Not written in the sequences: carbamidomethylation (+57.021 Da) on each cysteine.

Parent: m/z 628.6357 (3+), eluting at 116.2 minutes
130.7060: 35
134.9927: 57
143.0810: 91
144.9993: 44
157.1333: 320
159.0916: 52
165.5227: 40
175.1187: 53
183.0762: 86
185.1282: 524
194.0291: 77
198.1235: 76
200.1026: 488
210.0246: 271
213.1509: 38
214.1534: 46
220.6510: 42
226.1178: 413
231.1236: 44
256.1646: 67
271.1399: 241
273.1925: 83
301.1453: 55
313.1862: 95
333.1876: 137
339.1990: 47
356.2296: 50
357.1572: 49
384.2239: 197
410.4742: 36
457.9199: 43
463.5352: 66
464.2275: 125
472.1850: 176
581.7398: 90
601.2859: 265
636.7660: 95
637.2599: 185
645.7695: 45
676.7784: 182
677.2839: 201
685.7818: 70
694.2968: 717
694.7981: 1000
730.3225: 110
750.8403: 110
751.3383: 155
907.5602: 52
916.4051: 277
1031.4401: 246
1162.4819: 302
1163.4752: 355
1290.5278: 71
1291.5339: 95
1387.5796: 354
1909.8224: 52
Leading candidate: IAAQLPQMDWEHMSAR, 99%
Modifications: none
Calculated mass: 1882.8818 Da
Precursor error: +1.8 ppm
Precursor neutral mass: 1882.885 Da
Residues the ladder does not order: I1-A2, S14-A15
Fragment ions: internal AA = 143.0810 | a2 = 157.1333 | imm(W) = 159.0916 | y1 = 175.1187 | b2 = 185.1282 | internal PQ-CO = 198.1235 | internal AQ = 200.1026 | internal PQ = 226.1178 | b3 = 256.1646 | internal AAQ = 271.1399 | y5 2+ = 301.1453 | internal AQL = 313.1862 | y3 = 333.1876 | internal QLP = 339.1990 | a4 = 356.2296 | y6-NH3 2+ = 357.1572 | b4 = 384.2239 | y4 = 464.2275 | internal PQMD = 472.1850 | y9 2+ = 581.7398 | y5 = 601.2859 | y10-H2O 2+ = 636.7660 | y10-NH3 2+ = 637.2599 | y10 2+ = 645.7695 | y11-NH3 2+ = 685.7818 | y11 2+ = 694.2968 | y11 2+ iso1 = 694.7981 | y6 = 730.3225 | y12 2+ = 750.8403 | y12 2+ iso1 = 751.3383 | y7 = 916.4051 | y8 = 1031.4401 | y9 = 1162.4819 | y9 iso1 = 1163.4752 | y10 = 1290.5278 | y10 iso1 = 1291.5339 | y11 = 1387.5796

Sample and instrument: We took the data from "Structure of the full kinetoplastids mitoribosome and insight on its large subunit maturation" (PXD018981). Species in the dataset: Leishmania tarentolae and Trypanosoma cruzi cruzi. The protease here was trypsin. Instrument | Q Exactive.